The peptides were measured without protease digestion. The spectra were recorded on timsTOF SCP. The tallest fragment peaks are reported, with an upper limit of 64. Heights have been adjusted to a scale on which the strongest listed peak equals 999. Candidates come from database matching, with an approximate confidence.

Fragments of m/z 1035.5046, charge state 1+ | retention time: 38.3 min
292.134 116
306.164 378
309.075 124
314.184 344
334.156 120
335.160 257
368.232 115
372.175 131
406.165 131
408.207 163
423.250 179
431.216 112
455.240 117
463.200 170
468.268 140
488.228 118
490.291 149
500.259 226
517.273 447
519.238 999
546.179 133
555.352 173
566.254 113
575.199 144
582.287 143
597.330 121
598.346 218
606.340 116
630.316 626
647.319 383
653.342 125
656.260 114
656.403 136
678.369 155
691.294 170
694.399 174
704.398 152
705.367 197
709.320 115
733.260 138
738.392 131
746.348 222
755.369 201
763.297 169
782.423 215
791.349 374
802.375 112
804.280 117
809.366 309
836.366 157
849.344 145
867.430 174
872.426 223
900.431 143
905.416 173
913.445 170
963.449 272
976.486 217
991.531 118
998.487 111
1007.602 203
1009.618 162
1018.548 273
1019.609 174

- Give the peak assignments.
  {"y2 +WS": 292.134, "y4 +KP": 517.273, "b2 +FW": 334.156, "b4 +GQ": 519.238, "b5 +K": 647.319, "y4-NH3": 500.259, "b5-NH3": 630.316, "b7-NH3": 913.445, "a2": 306.164, "int(GQK)": 314.184}

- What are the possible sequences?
  FWGQKPWS
Chance of being right: 0.98

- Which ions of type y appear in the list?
  y2 and y4.

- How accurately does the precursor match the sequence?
  The mass error is -0.1 ppm, as the calculated m/z is 1035.5047.

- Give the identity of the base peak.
  The peak at m/z 519.238 is the ion b4, which here means the first 4 residues (FWGQ), charge 1+.